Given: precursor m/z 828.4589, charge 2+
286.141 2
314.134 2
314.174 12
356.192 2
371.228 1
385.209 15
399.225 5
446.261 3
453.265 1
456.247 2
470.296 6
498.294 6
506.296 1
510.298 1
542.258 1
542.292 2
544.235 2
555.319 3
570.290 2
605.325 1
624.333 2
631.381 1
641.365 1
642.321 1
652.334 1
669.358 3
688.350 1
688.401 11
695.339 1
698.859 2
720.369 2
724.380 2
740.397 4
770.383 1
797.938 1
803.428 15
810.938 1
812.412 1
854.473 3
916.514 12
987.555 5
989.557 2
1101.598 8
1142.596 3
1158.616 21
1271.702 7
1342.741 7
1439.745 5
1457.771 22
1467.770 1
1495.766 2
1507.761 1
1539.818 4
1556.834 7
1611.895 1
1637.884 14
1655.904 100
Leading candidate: VVDALGNAIDGK(cam)GEIK 0.55; VVDALGNAIDGKGE(cam)IK 0.20
Observed mass: 1654.903 Da
Ion assignments (best match):
internal VDA	286.14
b3	314.17
internal ALGN	356.19
y3-H2O	371.23
b4	385.21
internal VDAL	399.23
y4	446.26
a5	470.30
b5	498.29
y10-H2O 2+	542.29
b6	555.32
y5	631.38
a7	641.37
b7-NH3	652.33
b7	669.36
y6	688.40
b14 2+	698.86
b8	740.40
y7	803.43
y8	916.51
y9	987.56
y10	1101.60
y11	1158.62
y12	1271.70
y13	1342.74
y14-H2O	1439.75
y14	1457.77
y15-NH3	1539.82
y15	1556.83
precursor	1655.90

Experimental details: Cleavage enzyme: trypsin. Instrument for these spectra: timsTOF Pro.